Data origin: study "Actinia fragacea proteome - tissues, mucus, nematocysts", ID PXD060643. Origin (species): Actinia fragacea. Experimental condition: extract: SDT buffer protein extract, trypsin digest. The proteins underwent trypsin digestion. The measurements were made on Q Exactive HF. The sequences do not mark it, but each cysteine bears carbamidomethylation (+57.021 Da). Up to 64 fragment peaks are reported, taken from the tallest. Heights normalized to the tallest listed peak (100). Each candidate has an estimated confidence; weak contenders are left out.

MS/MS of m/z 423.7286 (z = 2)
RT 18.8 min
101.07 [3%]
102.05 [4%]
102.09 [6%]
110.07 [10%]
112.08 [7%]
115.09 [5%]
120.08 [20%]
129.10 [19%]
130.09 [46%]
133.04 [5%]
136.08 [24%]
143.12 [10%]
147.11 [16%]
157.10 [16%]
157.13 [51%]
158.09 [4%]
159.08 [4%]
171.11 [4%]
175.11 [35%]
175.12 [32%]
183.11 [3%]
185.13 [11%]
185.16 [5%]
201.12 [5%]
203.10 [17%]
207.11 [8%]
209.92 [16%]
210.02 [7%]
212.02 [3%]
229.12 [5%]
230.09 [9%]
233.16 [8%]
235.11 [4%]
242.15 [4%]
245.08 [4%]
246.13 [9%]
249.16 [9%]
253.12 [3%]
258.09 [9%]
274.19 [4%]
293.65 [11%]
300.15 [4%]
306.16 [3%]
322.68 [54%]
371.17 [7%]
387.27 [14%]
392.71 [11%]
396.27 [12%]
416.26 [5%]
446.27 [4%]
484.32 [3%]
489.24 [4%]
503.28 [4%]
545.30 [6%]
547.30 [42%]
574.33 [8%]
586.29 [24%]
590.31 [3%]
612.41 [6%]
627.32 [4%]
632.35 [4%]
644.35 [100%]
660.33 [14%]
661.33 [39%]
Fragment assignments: {"175.12": "y1 +R", "274.19": "y2 +V", "387.27": "y3 +L", "547.30": "y4 +C", "644.35": "y5 +P", "322.68": "y5^2", "203.10": "b2 +TT", "300.15": "b3 +P", "158.09": "y1-NH3", "627.32": "y5-NH3", "175.11": "a2", "371.17": "internal-PCL", "133.04": "imm. C(cam)"}
Call: TTPCLVR
Estimated confidence: near certain
Share of listed intensity explained: 38%; Bond coverage: 5 of 6; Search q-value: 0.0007; Order not fixed by the main ion series: none